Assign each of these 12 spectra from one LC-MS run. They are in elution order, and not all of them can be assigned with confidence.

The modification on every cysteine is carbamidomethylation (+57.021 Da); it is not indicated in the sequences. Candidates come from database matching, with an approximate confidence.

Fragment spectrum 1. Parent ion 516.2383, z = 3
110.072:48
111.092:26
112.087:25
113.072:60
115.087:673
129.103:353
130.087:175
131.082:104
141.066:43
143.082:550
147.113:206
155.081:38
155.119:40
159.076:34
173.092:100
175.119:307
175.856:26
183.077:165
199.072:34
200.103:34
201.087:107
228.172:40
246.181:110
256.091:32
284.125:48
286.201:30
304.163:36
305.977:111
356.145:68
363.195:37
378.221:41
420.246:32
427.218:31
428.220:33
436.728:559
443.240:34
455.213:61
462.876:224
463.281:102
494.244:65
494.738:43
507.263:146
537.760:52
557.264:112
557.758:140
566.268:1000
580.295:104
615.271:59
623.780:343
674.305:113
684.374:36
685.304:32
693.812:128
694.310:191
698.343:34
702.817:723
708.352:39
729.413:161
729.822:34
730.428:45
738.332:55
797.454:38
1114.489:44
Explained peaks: 110.072 [immonium H] | 112.087 [immonium R-NH3] | 115.087 [a2] | 131.082 [int(GT-CO)] | 141.066 [int(GT-H2O)] | 143.082 [b2] | 159.076 [int(GT)] | 175.119 [y1] | 200.103 [b3] | 304.163 [y2] | 363.195 [y5^2+] | 428.220 [y6-NH3^2+] | 436.728 [y6^2+] | 443.240 [y3-NH3] | 494.244 [y7^2+] | 537.760 [y8^2+] | 557.264 [y9-H2O^2+] | 557.758 [y9-NH3^2+] | 566.268 [y9^2+] | 580.295 [y4-NH3] | 615.271 [y10-NH3^2+] | 623.780 [y10^2+] | 674.305 [y11^2+] | 693.812 [y12-H2O^2+] | 694.310 [y12-NH3^2+] | 702.817 [y12^2+] | 708.352 [y5-NH3] | 729.822 [y13-NH3^2+] | 738.332 [y13^2+]
Leading candidate: AAGTDGSDFQHRER - 99%
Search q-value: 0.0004

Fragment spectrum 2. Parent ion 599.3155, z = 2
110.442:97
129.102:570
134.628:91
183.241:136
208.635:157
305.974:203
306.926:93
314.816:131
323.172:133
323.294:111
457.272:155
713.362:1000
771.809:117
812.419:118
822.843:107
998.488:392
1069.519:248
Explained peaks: 713.362 [y7] | 812.419 [y8] | 998.488 [y10] | 1069.519 [y11]
Leading candidate: KAGEVPSPEAGR - 90%
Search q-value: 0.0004

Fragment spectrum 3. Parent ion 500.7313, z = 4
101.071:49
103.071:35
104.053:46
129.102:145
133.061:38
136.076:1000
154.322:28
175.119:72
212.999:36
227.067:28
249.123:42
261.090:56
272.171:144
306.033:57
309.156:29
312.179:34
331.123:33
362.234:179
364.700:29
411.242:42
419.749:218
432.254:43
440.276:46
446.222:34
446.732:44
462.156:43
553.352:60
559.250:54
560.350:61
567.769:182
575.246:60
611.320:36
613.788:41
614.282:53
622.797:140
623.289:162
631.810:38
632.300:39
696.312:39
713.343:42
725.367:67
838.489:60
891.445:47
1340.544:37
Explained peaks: 101.071 [immonium Q] | 104.053 [immonium M] | 129.102 [y1-H2O] | 136.076 [immonium Y] | 261.090 [b2] | 272.171 [y4-NH3^2+] | 331.123 [int(ESN)] | 432.254 [y3] | 446.222 [y7^2+] | 559.250 [y9-NH3^2+] | 560.350 [y4] | 567.769 [y9^2+] | 575.246 [b5] | 622.797 [y10-H2O^2+] | 623.289 [y10-NH3^2+] | 631.810 [y10^2+] | 713.343 [y11^2+] | 891.445 [y7]
Leading candidate: MESNLYQDQSEDKREK - 90%
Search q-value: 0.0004

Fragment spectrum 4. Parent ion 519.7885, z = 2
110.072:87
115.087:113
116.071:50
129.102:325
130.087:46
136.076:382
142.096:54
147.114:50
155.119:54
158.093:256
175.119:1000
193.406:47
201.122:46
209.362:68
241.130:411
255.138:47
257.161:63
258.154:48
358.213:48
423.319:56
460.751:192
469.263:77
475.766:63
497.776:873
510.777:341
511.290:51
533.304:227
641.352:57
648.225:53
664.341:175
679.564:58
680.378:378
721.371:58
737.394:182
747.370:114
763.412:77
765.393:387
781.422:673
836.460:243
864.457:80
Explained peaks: 158.093 [y1-NH3] | 175.119 [y1] | 201.122 [int(TV)] | 241.130 [b2-NH3] | 257.161 [y2-NH3] | 258.154 [b2] | 358.213 [y3-NH3] | 460.751 [y8-NH3^2+] | 469.263 [y8^2+] | 510.777 [precursor-H2O^2+] | 533.304 [y5] | 664.341 [b6] | 680.378 [y6] | 737.394 [a7] | 747.370 [b7-H2O] | 763.412 [y7-H2O] | 765.393 [b7] | 781.422 [y7] | 836.460 [a8] | 864.457 [b8]
Leading candidate: TRTFSATVR - 99%
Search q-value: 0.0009

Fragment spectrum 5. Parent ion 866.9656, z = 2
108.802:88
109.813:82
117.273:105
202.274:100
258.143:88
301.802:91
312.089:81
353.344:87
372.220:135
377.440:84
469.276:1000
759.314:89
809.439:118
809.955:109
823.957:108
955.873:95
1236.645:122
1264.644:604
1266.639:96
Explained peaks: 258.143 [y2-NH3] | 372.220 [y3] | 469.276 [y4] | 809.439 [y14^2+] | 1264.644 [b11]
Leading candidate: DQELSPREPVLPPQK - 60%; alternatively something else - 40%

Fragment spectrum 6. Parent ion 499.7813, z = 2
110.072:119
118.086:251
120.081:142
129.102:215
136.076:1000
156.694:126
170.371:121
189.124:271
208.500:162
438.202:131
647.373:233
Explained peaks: 118.086 [y1] | 136.076 [immonium Y] | 189.124 [y2] | 647.373 [b5]
Leading candidate: KIYELYAV - 90%
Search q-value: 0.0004

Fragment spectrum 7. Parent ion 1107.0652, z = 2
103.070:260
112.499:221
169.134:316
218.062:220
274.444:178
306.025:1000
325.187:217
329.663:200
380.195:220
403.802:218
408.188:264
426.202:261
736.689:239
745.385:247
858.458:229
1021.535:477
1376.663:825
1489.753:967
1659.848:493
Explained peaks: 408.188 [b5-H2O] | 426.202 [b5] | 745.385 [y13^2+] | 858.458 [y8] | 1376.663 [y12] | 1489.753 [y13] | 1659.848 [y15]
Leading candidate: GDGPVQGIINFEQKESNGPVK - 90%
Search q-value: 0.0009

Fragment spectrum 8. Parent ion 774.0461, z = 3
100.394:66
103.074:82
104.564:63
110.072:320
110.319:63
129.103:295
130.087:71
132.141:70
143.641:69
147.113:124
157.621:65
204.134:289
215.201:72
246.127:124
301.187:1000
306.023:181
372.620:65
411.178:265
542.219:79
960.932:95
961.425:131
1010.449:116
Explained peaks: 110.072 [immonium H] | 129.103 [y1-H2O] | 130.087 [y1-NH3] | 147.113 [y1] | 204.134 [y2] | 246.127 [a2] | 301.187 [y3] | 411.178 [b3] | 542.219 [b4] | 960.932 [b15^2+] | 961.425 [b15^2+ M+1]
Leading candidate: CLHMFLQEEAIDRNYVPGK - 90%
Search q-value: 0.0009

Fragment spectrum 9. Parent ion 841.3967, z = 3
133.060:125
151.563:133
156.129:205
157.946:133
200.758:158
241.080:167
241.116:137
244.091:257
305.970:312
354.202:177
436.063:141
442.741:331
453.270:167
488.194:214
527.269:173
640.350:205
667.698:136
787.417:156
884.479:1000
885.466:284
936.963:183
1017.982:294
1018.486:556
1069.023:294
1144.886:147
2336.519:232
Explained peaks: 241.080 [b2-H2O] | 244.091 [int(DQ)] | 442.741 [y8^2+] | 488.194 [b4] | 527.269 [y5] | 640.350 [y6] | 787.417 [y7] | 884.479 [y8] | 1017.982 [y17^2+] | 1018.486 [y17^2+ M+1]
Leading candidate: [+42.0106]-TDQTYCDRLVQDTPFLTGHGR - 90%
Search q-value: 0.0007

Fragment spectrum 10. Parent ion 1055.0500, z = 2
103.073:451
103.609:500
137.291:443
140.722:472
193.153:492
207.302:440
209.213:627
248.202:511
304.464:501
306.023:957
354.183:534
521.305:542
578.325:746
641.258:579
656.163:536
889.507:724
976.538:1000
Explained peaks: 521.305 [y4] | 578.325 [y5] | 889.507 [y8] | 976.538 [y9]
Leading candidate: KFNGEDIDTISPTLGFNIK - 60%; alternatively something else - 40%

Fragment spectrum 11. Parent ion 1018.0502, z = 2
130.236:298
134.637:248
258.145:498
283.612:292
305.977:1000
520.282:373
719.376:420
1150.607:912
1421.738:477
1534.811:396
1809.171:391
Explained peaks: 258.145 [y2-H2O] | 520.282 [y4] | 719.376 [y6] | 1150.607 [y10] | 1421.738 [y13] | 1534.811 [y14]
Leading candidate: AATSGILSALGNFLAQMIEK - 90%
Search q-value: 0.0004

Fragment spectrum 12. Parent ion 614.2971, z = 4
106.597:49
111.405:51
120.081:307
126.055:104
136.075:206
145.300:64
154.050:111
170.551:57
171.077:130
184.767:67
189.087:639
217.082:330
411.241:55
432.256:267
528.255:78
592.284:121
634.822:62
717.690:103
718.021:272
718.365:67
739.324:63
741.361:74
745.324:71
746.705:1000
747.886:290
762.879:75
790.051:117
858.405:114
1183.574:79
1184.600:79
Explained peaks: 120.081 [immonium F] | 136.075 [immonium Y] | 189.087 [a2] | 217.082 [b2] | 432.256 [y4] | 592.284 [y5] | 717.690 [y18^3+] | 746.705 [y19^3+] | 858.405 [b15^2+] | 1183.574 [y10]
Leading candidate: SESWERGEPGRPALYFCGSIR - 90%
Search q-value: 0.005

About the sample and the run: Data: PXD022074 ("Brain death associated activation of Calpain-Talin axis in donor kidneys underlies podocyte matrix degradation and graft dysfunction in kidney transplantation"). In terms of species, the sample is from Homo sapiens. Sample details: run type: fraction series; material: kidney cortex biopsy, pooled; fraction: gel slice 21. Proteolysis was carried out with trypsin. Spectra from Q Exactive HF.